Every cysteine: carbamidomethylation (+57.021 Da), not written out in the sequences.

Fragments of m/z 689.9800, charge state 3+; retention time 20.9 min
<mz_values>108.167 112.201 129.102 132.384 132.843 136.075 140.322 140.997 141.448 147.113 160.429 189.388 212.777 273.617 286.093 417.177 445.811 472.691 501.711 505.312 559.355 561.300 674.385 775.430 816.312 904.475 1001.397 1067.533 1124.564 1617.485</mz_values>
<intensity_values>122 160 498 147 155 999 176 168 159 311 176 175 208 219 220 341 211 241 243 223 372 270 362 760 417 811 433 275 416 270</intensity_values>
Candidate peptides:
1) ATAHTEM[+15.9949]QDYETDGKGGIK [0.90]
PTMs: oxidation on M7
Elemental formula: C85H134N24O34S
Theoretical neutral mass: 2066.9215 Da
Explained intensity: 51%
Protein match: Outer membrane protein beta-barrel domain-containing protein (CTI16_02335, A0AAJ3RIN5)
Residues: 142-160
Protein's organism: Prevotella intermedia
Order not fixed by the main ion series: A1-D9, G14-I18
Fragment assignments:
147.11	y_1
559.36	y_6
674.39	y_7
775.43	y_8
904.48	y_9
1067.53	y_10
1001.40	b_9
129.10	y_1-H2O
136.08	imm. Y

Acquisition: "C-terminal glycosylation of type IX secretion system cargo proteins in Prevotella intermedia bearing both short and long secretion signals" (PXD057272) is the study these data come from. The sample was sourced from Prevotella intermedia ATCC 25611 = DSM 20706. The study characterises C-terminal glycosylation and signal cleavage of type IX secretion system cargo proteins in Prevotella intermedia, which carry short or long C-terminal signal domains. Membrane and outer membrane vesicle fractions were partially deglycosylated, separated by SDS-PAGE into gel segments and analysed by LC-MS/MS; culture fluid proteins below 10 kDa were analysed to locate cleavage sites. Experimental condition: strain: ATCC 25611; medium: brain-heart infusion and tryptic soy broth with hemin, vitamin K and cysteine; time: 24 h growth. The sample was digested using trypsin. Acquisition was done on Orbitrap Fusion Lumos.